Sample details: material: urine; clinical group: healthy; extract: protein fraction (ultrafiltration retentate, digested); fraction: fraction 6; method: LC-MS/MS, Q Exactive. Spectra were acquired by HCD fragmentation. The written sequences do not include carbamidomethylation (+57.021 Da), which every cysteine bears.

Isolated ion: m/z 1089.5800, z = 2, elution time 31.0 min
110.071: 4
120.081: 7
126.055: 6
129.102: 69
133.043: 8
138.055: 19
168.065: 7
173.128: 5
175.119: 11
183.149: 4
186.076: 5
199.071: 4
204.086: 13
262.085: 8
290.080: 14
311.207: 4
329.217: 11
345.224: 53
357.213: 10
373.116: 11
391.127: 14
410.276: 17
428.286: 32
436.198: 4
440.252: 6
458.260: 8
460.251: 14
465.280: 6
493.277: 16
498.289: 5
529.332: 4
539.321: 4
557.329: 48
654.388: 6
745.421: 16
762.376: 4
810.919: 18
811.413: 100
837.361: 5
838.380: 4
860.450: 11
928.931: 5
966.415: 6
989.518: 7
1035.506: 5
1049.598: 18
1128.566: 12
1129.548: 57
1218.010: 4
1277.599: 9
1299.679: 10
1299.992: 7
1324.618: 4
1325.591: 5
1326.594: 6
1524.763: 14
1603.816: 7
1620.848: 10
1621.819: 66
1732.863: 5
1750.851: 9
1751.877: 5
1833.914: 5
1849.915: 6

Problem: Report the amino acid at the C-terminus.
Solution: R (arginine).

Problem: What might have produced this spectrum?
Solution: SLKVEPPQGIPGDDTALN(deam)GIR [0.90]

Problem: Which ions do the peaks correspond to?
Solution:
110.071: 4 unknown
120.081: 7 unknown
126.055: 6 unknown
129.102: 69 unknown
133.043: 8 unknown
138.055: 19 unknown
168.065: 7 unknown
173.128: 5 a2+
175.119: 11 y1+
183.149: 4 unknown
186.076: 5 unknown
199.071: 4 unknown
204.086: 13 unknown
262.085: 8 unknown
290.080: 14 unknown
311.207: 4 b3-H2O+
329.217: 11 b3+
345.224: 53 y3+
357.213: 10 int KVE
373.116: 11 unknown
391.127: 14 unknown
410.276: 17 b4-H2O+
428.286: 32 b4+
436.198: 4 unknown
440.252: 6 unknown
458.260: 8 unknown
460.251: 14 y4+
465.280: 6 unknown
493.277: 16 int PPQGI
498.289: 5 unknown
529.332: 4 a5+
539.321: 4 b5-H2O+
557.329: 48 b5+
654.388: 6 b6+
745.421: 16 y7+
762.376: 4 unknown
810.919: 18 unknown
811.413: 100 y16++
837.361: 5 unknown
838.380: 4 unknown
860.450: 11 y8+
928.931: 5 unknown
966.415: 6 unknown
989.518: 7 y19++
1035.506: 5 unknown
1049.598: 18 b10+
1128.566: 12 unknown
1129.548: 57 y11+
1218.010: 4 unknown
1277.599: 9 unknown
1299.679: 10 unknown
1299.992: 7 unknown
1324.618: 4 unknown
1325.591: 5 unknown
1326.594: 6 unknown
1524.763: 14 y15+
1603.816: 7 y16-H2O+
1620.848: 10 unknown
1621.819: 66 y16+
1732.863: 5 y17-H2O+
1750.851: 9 y17+
1751.877: 5 unknown
1833.914: 5 b18+
1849.915: 6 y18+

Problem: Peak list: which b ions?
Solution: b3, b4, b5, b6, b10 and b18.

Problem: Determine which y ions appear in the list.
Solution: y1, y3, y4, y7, y8, y11, y15, y16, y17, y18 and y19.

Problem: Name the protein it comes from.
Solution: Vitelline membrane outer layer protein 1 homolog (VMO1, Q7Z5L0), residues 63 to 83.